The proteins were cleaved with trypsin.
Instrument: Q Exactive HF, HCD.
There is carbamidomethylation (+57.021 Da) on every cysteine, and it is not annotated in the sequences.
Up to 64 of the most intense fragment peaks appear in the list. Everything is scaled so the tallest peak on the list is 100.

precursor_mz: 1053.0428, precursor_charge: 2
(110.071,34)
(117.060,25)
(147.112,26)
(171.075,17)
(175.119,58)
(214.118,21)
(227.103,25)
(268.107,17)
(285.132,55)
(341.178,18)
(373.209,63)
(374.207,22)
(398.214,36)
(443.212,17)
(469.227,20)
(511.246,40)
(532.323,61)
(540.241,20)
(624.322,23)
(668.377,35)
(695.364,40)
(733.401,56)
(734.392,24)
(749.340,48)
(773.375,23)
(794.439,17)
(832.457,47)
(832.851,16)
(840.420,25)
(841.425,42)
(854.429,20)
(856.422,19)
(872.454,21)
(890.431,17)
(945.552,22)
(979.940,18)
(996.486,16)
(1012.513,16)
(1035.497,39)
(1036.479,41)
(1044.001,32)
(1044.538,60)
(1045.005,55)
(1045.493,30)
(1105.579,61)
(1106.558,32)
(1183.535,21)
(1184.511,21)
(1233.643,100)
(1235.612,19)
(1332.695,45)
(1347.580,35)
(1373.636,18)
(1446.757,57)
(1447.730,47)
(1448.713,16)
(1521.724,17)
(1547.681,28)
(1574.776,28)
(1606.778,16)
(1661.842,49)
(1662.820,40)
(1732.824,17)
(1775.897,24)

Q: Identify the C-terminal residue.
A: It is arginine (R).

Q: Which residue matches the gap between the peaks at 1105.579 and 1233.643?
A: The gap comes to 128.064. The residue that fits is glutamine (Q), residue mass 128.059.

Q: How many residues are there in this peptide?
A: Length: 18 residues.

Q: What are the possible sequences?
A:
1) KSDLSQNVQCIVSNPLFR | 0.99

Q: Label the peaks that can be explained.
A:
- y1, 175.119
- y4, 532.323
- y6, 733.401
- y7, 832.457
- y8, 945.552
- y9, 1105.579
- y10, 1233.643
- y11, 1332.695
- y12, 1446.757
- y14, 1661.842
- b7, 773.375
- b8, 872.454
- b8-H2O, 854.429
- prec-NH3²⁺, 1044.538

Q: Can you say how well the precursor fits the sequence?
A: The m/z should be 1053.0440 in theory, so the error is -1.2 ppm.

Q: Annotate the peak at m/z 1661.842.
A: m/z 1661.842 is due to y14, that is, the last 14 residues (SQNVQCIVSNPLFR), charge 1+.

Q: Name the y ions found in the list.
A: y1, y4, y6, y7, y8, y9, y10, y11, y12 and y14.